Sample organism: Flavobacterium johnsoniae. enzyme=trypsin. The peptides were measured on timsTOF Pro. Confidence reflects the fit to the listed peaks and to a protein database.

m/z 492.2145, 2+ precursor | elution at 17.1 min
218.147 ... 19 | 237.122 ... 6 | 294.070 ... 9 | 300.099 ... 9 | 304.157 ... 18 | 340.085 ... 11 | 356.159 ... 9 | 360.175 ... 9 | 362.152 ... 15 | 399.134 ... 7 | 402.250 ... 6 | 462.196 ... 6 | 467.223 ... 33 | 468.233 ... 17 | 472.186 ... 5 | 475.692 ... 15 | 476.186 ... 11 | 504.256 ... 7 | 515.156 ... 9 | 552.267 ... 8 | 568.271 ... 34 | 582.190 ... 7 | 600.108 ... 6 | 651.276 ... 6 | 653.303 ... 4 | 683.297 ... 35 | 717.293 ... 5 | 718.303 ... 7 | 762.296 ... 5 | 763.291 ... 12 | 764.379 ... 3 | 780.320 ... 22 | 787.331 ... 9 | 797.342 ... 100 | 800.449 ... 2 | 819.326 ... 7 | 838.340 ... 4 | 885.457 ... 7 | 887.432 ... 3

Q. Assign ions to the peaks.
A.
ion	m/z
y2	304.16
y3	467.22
y4	568.27
y5	683.30
y6	797.34

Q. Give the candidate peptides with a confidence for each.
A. WNDTYER
Confidence in the match: very high

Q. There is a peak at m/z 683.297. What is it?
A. m/z 683.297 is due to y5, that is, the last 5 residues (DTYER), charge 1+.

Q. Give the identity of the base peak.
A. The ion y6 gives the peak at m/z 797.342; it corresponds to the last 6 residues (NDTYER), charge 1+.